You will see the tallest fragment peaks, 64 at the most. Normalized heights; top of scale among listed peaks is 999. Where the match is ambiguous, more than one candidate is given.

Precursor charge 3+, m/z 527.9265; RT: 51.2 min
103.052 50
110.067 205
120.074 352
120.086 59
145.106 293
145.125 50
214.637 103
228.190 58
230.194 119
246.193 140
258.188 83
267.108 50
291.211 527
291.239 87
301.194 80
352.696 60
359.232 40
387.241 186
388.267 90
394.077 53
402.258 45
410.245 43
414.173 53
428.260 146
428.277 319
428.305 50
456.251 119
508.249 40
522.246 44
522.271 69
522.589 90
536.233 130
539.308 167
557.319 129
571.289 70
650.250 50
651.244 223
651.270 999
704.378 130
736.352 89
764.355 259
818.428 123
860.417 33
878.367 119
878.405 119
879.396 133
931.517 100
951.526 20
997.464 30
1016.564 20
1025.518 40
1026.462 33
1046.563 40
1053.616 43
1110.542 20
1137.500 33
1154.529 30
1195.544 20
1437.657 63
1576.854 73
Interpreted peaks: [(214.637, "y2 2+"), (230.194, "a1"), (267.108, "int EH"), (291.211, "y1"), (352.696, "y4 2+"), (387.241, "b2"), (394.077, "int EC(mmts)D"), (428.277, "y2"), (522.246, "parent-NH3 3+"), (536.233, "b3"), (539.308, "y3-H2O"), (557.319, "y3"), (651.270, "b4"), (704.378, "y4"), (736.352, "a5"), (764.355, "b5"), (818.428, "y5"), (931.517, "y6"), (1195.544, "y8")]
ID: (itraq4)-IEC(mmts)DINFEHK(itraq4)
Match confidence: 99%
Alternatives: -
Formula: C63[13C]6H108N16[15N]2O20S2; Monoisotopic mass: 1580.7571 Da; Mass error: +0.4 ppm; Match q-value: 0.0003; Measured neutral mass: 1580.758 Da; Stretches of unproven order: I1-E2

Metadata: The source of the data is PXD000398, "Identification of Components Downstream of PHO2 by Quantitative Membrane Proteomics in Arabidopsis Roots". The sample comes from Arabidopsis thaliana. Sample conditions: material: root; fraction: SCX fraction 48. Proteins were subjected to digestion with trypsin. The experiment used TripleTOF 5600 as its mass spectrometer.